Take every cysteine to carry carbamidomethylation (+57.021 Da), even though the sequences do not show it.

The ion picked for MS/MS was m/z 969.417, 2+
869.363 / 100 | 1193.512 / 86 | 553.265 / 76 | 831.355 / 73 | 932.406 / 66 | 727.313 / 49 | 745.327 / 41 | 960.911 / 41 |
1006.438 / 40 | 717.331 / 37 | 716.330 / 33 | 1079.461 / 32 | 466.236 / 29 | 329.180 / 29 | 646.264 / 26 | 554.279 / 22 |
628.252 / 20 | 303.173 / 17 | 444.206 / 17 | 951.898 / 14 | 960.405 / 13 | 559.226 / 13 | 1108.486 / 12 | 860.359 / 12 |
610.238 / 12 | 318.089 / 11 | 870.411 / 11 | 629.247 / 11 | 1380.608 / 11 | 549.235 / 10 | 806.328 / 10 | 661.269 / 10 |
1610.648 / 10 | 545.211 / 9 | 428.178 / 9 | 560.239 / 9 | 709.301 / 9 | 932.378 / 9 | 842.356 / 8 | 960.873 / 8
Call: SIQDDSVNFTDYSYQR
How sure: high, 99%
Elemental formula: C83H120N22O32
Backbone bonds with an ion: 13 of 15
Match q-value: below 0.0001
Neutral mass: 1936.819 Da
Peaks accounted for:
869.363 / 100 (y14++) | 1193.512 / 86 (y9+) | 553.265 / 76 (y4+) | 831.355 / 73 (y6+) | 932.406 / 66 (y7+) | 727.313 / 49 (b7-H2O+) | 745.327 / 41 (b7+) | 960.911 / 41 (p-NH3++) |
1006.438 / 40 (b9+) | 717.331 / 37 (a7+) | 716.330 / 33 (y5+) | 1079.461 / 32 (y8+) | 466.236 / 29 (y3+) | 329.180 / 29 (b3+) | 646.264 / 26 (b6+) | 554.279 / 22 (unknown) |
628.252 / 20 (b6-H2O+) | 303.173 / 17 (y2+) | 444.206 / 17 (b4+) | 951.898 / 14 (unknown) | 960.405 / 13 (p-H2O++) | 559.226 / 13 (b5+) | 1108.486 / 12 (unknown) | 860.359 / 12 (y14-H2O++) |
610.238 / 12 (unknown) | 318.089 / 11 (internal DDS) | 870.411 / 11 (unknown) | 629.247 / 11 (b6-NH3+) | 1380.608 / 11 (unknown) | 549.235 / 10 (unknown) | 806.328 / 10 (unknown) | 661.269 / 10 (unknown) |
1610.648 / 10 (unknown) | 545.211 / 9 (unknown) | 428.178 / 9 (unknown) | 560.239 / 9 (unknown) | 709.301 / 9 (unknown) | 932.378 / 9 (unknown) | 842.356 / 8 (b8-NH3+) | 960.873 / 8 (unknown)

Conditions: The sample: organism: Macaca fascicularis; material: sperm. Digest: trypsin. Acquisition was done on timsTOF Pro.